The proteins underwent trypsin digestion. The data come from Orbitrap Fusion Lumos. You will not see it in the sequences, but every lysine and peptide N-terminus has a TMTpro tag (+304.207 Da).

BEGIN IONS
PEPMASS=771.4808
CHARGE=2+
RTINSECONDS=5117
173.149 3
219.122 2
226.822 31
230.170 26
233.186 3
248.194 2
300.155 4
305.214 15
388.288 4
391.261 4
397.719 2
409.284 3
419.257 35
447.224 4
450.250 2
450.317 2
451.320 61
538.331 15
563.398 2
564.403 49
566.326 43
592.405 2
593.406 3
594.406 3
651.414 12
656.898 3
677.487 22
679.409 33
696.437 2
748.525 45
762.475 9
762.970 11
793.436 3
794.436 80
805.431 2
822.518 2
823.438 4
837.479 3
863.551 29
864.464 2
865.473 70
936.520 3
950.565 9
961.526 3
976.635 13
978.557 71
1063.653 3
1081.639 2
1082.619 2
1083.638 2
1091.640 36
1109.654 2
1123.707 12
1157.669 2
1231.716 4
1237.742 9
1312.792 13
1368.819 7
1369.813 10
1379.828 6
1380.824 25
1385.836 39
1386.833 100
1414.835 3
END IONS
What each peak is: internal IDA at 300.155, cleaved tag at 305.214, a1 at 391.261, b1 at 419.257, internal FIDA at 447.224, y1 at 451.320, a2 at 538.331, y2 at 564.403, b2 at 566.326, a3 at 651.414, y3 at 677.487, b3 at 679.409, y4 at 748.525, precursor-18^2+ at 762.475, precursor-17^2+ at 762.970, b4 at 794.436, a5 at 837.479, y5 at 863.551, b5 at 865.473, a6 at 950.565, b6-17 at 961.526, y6 at 976.635, b6 at 978.557, a7 at 1063.653, b7 at 1091.640, y7 at 1123.707
Peptide call: NFIDAIIK
ID confidence: 99%
Could also be: none close
Precursor mass error: -0.2 ppm
Explained intensity: 67%
Cleavages seen: 7 of 7
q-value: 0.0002
Neutral mass: 1540.947 Da
Order not fixed by the main ion series: none